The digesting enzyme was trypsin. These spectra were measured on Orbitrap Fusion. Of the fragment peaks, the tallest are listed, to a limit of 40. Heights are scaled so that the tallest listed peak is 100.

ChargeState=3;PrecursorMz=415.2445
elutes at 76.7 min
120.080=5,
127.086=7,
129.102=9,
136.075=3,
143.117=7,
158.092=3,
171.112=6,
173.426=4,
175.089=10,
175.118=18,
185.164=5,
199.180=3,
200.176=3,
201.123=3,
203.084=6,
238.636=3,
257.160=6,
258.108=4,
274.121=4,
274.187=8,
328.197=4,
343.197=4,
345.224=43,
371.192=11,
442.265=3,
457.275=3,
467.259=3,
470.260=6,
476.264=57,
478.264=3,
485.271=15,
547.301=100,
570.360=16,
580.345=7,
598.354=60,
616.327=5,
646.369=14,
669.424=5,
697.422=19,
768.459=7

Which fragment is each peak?
175.12 = y(1) +R | 274.19 = y(2) +V | 345.22 = y(3) +A | 476.26 = y(4) +M | 238.64 = y(4)(2+) | 547.30 = y(5) +A | 646.37 = y(6) +V | 485.27 = b(5) | 598.35 = b(6) +L | 697.42 = b(7) +V | 768.46 = b(8) +A | 158.09 = y(1)-NH3 | 257.16 = y(2)-NH3 | 328.20 = y(3)-NH3 | 467.26 = b(5)-H2O | 580.35 = b(6)-H2O | 200.18 = a(2) | 457.28 = a(5) | 570.36 = a(6) | 669.42 = a(7) | 143.12 = internal-VA-CO | 171.11 = internal-VA | 175.09 = internal-AM-CO | 203.08 = internal-AM | 258.11 = internal-AEG | 274.12 = internal-AMA | 371.19 = internal-AEGL

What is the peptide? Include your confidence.
1. KVAEGLVAMAVR | firm, 99%

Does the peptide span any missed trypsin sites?
1 skipped, after K1.